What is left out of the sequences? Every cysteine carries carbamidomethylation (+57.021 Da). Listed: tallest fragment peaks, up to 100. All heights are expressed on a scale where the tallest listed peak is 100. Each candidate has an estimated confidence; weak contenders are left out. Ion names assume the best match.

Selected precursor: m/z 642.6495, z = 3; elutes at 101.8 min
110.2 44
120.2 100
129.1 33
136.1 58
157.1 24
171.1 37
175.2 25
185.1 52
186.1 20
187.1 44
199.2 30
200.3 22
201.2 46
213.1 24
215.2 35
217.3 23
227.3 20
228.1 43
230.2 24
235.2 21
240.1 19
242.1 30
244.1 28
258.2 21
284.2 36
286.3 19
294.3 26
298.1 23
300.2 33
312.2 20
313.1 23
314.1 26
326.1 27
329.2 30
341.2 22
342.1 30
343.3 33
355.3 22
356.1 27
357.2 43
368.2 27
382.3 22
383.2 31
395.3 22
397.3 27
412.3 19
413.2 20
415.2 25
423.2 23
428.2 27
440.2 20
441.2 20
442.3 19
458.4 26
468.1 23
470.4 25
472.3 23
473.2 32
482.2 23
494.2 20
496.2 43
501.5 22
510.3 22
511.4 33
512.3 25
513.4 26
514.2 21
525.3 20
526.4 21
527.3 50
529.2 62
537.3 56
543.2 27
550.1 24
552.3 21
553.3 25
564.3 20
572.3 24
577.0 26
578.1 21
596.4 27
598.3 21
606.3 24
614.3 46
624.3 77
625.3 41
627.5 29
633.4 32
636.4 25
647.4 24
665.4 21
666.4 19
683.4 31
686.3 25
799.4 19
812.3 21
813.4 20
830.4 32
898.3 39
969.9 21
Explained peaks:
y2	294.3
y5	537.3
y6	636.4
y8	898.3
b3	341.2
b7	683.4
b8	830.4
b11++	572.3
y1-H2O	129.1
b5-NH3	482.2
b7-H2O	665.4
a3	313.1
imm. F	120.2
Best candidate: QPDGTIAFVVDFVGADM[+15.9949]K
Estimated confidence: 0.90
Formula: C86H132N20O28S
Monoisotopic mass: 1924.9241 Da
Explained intensity: 16%
Bond coverage: 8 of 17
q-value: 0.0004

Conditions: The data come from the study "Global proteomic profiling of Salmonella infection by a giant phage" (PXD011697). Source organism: Salmonella phage SPN3US. Conditions of this sample: material: cells; medium: M9CA medium with glucose. Proteins were proteolysed with trypsin. Instrument used: Orbitrap Fusion Lumos. The fragment scans are low resolution (about ±0.5 m/z).